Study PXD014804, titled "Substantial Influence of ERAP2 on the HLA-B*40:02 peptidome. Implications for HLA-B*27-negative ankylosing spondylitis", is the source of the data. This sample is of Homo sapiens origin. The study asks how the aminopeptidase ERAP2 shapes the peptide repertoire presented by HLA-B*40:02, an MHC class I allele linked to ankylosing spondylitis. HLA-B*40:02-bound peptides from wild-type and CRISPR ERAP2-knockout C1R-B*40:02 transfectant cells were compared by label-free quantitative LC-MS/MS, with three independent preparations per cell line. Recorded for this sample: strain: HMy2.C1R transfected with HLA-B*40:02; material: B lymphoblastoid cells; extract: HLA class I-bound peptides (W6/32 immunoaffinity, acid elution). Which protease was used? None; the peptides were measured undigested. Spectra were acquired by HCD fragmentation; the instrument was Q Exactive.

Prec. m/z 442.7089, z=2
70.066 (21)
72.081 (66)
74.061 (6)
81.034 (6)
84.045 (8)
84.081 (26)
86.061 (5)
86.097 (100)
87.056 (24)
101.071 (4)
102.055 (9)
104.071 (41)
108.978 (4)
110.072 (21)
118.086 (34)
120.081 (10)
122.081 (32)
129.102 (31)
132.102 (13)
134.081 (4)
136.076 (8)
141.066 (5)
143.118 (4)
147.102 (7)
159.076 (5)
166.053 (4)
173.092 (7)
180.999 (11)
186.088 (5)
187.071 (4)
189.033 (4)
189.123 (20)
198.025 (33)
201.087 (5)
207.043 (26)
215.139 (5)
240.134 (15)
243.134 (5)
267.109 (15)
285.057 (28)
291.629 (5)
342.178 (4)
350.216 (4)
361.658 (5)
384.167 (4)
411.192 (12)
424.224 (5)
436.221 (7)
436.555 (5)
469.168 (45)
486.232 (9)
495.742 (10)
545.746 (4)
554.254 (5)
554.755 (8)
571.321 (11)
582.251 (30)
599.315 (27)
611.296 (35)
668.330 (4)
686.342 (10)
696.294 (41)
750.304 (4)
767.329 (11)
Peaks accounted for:
| m/z | ion |
|---|---|
| 118.086 | y1 +V |
| 189.123 | y2 +A |
| 267.109 | b2 +HE |
| 469.168 | b4 +SD |
| 582.251 | b5 +I |
| 291.629 | b5^2 |
| 696.294 | b6 +N |
| 767.329 | b7 +A |
| 384.167 | b7^2 |
| 750.304 | b7-NH3 |
| 554.254 | a5 |
| 186.088 | int NA |
| 72.081 | immonium V |
| 84.045 | immonium E-H2O |
| 86.097 | immonium L/I |
| 87.056 | immonium N |
| 102.055 | immonium E |
| 110.072 | immonium H |
Proposed sequence: HESDINAV
Probability: 99%
Mods: none; Molecular formula: C36H57N11O15; Calculated monoisotopic mass: 883.4036 Da; Precursor error: -0.4 ppm; Explained intensity: 45%; Bond coverage: 5 of 7; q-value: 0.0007; Protein: Guanine nucleotide-binding protein G(I)/G(S)/G(T) subunit beta-2 (GNB2, P62879); Residues: 225-232; Taxon: Homo sapiens; Stretches of unproven order: H1-E2, S3-D4